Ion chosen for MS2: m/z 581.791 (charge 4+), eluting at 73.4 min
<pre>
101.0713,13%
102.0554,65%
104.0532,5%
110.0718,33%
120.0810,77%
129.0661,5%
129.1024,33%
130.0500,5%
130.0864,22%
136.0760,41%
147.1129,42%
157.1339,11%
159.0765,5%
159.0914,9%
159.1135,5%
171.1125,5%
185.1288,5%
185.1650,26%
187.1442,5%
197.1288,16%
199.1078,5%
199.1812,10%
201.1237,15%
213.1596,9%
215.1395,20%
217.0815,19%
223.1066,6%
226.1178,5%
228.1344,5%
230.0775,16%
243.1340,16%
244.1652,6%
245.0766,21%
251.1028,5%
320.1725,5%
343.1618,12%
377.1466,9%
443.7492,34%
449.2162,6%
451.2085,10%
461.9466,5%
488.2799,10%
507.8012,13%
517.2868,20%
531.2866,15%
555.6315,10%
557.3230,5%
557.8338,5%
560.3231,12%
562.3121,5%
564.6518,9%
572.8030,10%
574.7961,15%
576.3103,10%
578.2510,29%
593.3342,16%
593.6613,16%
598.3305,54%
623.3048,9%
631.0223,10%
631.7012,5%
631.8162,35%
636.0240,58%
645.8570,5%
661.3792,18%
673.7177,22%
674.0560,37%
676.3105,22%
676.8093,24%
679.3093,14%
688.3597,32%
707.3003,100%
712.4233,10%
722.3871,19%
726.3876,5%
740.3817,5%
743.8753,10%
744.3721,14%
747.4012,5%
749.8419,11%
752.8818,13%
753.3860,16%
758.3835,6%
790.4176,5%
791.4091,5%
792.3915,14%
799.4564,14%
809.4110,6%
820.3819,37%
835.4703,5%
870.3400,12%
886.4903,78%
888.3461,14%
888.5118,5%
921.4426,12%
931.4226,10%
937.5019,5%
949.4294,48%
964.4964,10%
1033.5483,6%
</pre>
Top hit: RYEEELEINDFPQTARWK
Estimated probability: 0.99
Molecular formula: C104H154N28O33; Taxon: Mus musculus; Precursor neutral mass: 2323.135 Da
Labelled peaks: 707.3003: b5 | 886.4903: y7 | 120.0810: imm. F | 102.0554: imm. E | 949.4294: b7 | 147.1129: y1 | 136.0760: imm. Y | 820.3819: b6 | 631.8162: y10++ | 443.7492: y7++ | 129.1024: y1-H2O | 688.3597: y11++ | 578.2510: b4 | 130.0864: y1-NH3 | 215.1395: internal EL-CO | 517.2868: y8++ | 661.3792: y5 | 753.3860: y12++ M+1 | 230.0775: internal ND | 243.1340: internal EL | 574.7961: y9++ | 679.3093: a5 | 744.3721: y12-NH3++ | 792.3915: a6 | 752.8818: y12++ | 101.0713: imm. Q | 343.1618: internal IND | 560.3231: y4 | 743.8753: y12-H2O++ | 931.4226: b7-H2O | 377.1466: internal NDF | 623.3048: y10-NH3++ | 159.0914: imm. W | 1033.5483: y8 | 449.2162: b3 | 228.1344: internal IN | 740.3817: internal PQTARW | 226.1178: internal PQ | 320.1725: b2

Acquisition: Taxon: Mus musculus. Sample details: strain: C57BL/10J; extract: SDS lysate, MED FASP LysC and trypsin digest. Enzyme used for proteolysis: trypsin. How were the spectra acquired? On Q Exactive HF, using HCD.